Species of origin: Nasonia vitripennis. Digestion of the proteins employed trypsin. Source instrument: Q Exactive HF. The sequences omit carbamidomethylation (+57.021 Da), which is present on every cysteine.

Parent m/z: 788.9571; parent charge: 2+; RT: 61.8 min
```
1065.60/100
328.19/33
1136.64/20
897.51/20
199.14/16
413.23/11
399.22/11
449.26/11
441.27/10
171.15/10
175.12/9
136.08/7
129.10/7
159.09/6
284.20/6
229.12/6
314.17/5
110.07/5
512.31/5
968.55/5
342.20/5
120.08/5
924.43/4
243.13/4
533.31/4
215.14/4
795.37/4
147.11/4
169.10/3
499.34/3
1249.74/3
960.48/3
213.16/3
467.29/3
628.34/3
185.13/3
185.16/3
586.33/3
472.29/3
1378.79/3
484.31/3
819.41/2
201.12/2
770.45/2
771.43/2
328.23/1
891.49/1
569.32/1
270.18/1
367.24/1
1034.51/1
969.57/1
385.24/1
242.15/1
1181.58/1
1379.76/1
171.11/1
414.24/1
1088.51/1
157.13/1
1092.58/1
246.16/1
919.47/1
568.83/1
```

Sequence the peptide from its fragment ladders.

From precursor m/z 788.9571 and charge 2+, the neutral mass comes to 1575.900 Da.

y series from the C-terminal end, starting value H2O + H+ (19.018):
y1 175.12: +156.10 = R
y ion 472.29: +297.17 = an unresolved gap
y ion 586.33: +114.04 = N
y ion 897.51: +311.18 = an unresolved gap
y ion 968.55: +71.04 = A
y ion 1065.60: +97.05 = P
y ion 1136.64: +71.04 = A
y ion 1249.74: +113.10 = L/I
Subtract the last y ion from the whole peptide (MH+): 327.17 = an unresolved gap

b series, read from the N-terminus, beginning at a proton (1.007):
b2 199.14: +198.13 = a gap consistent with V + V
b3 328.19: +129.05 = E
b4 441.27: +113.08 = L/I
b5 512.31: +71.04 = A

Partial sequence: {198.13}ELAPA{311.18}N{297.17}R. L = Leu or Ile.

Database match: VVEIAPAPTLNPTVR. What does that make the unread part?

VV accounts for the 198.13 gap (calc. 198.137).
PTL accounts for the 311.18 gap (calc. 311.185).
PTV accounts for the 297.17 gap (calc. 297.169).
Peptide mass: 1575.898 Da (calculated).

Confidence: 0.99
Annotated peaks:
ion	m/z
int IA-28	157.13
int AP	169.10
a2	171.15
y1	175.12
int IA	185.13
b2	199.14
int TV	201.12
int TL	215.14
int VE	229.12
int EI	243.13
int EIA	314.17
b3	328.19
int VEI	342.20
b4	441.27
y8^2+	449.26
y4	472.29
a5	484.31
b5	512.31
y10^2+	533.31
y11^2+	568.83
y5	586.33
y8	897.51
y9	968.55
y10	1065.60
y11	1136.64
y12	1249.74